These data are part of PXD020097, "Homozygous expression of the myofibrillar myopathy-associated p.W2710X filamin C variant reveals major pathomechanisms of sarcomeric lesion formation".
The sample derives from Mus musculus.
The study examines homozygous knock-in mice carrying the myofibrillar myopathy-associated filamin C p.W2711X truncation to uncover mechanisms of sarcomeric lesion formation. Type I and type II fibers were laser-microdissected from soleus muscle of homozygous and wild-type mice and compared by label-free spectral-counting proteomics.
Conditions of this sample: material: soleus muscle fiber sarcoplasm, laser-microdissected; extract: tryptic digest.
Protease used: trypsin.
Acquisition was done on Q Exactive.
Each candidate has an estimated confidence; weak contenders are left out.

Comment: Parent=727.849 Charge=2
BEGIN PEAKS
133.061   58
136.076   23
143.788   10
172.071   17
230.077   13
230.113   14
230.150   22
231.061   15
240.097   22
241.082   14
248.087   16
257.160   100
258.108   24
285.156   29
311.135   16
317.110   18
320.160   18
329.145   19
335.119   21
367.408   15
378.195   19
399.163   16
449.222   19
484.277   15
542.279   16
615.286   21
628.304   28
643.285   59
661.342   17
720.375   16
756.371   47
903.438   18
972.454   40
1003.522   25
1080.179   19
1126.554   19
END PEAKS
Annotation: 643.285 = b6-NH3, 133.061 = y1, 756.371 = b7-NH3, 258.108 = b2, 240.097 = b2-H2O, 335.119 = y3, 329.145 = b3, 378.195 = b7-H2O++, 1126.554 = y10, 317.110 = y3-H2O, 903.438 = b8-NH3, 311.135 = b3-H2O, 248.087 = y2, 231.061 = y2-NH3, 241.082 = b2-NH3, 230.113 = a2, 230.077 = y2-H2O
Assignment: QEAPPHIFSISDN
Confidence: 0.90
Calculated mass: 1453.6838 Da; Cleavages seen: 5 of 12; Residues the ladder does not order: Q1-E2, P4-I10